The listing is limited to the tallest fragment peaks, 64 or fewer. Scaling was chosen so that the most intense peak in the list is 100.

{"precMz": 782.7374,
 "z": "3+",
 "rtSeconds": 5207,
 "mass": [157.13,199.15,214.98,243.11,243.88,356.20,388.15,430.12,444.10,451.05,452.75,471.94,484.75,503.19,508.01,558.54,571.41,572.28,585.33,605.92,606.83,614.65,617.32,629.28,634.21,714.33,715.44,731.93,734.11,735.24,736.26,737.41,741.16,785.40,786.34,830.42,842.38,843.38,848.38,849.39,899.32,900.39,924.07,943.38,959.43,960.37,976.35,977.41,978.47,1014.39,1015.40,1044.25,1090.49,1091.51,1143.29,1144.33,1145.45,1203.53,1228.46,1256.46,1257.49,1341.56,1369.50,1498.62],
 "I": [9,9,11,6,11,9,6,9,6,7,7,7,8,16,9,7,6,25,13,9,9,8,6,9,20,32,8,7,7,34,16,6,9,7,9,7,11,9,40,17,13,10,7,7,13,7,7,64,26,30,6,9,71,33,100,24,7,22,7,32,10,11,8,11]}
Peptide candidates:
  VRESLEAGGN[+0.9840]EIIELTMDQLK [good, 90%]
PTMs: deamidation on N10 | Error: +5.1 ppm | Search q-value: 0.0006 | From protein: Amidinotransferase family protein (HMPREF0389_00349, D6GRZ3) | Position in protein: 220-240 | Protein's organism: Filifactor alocis | Order not shown by the fragments: V1-L5, L20-K21
Fragment annotation: y2-17 (243.11), y3 (388.15), a4 (444.10), y4 (503.19), b10^2 (508.01), b11^2 (572.28), b5 (585.33), y5-17 (617.32), b12^2 (629.28), y5 (634.21), b6 (714.33), b6 13C (715.44), y6 (735.24), y6 13C (736.26), b7 (785.40), y7-18 (830.42), b8 (842.38), y7 (848.38), y7 13C (849.39), b9 (899.32), y8-18 (959.43), y8 (977.41), y8 13C (978.47), b10 (1014.39), b10 13C (1015.40), b19^2 (1044.25), y9 (1090.49), y9 13C (1091.51), b11 (1143.29), b11 13C (1144.33), y10 (1203.53), b12 (1256.46), b12 13C (1257.49), b13 (1369.50), b14 (1498.62)

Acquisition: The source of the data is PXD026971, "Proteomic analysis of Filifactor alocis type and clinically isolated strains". Sample organism: Filifactor alocis. Recorded for this sample: material: cells; medium: fastidious anaerobe agar; time: 3 days; extract: tryptic digest (PreOmics iST). The proteins underwent trypsin digestion. Peptides were fragmented with HCD and the spectra were recorded on Orbitrap Fusion. MS2 resolution: low (0.5 m/z tolerance).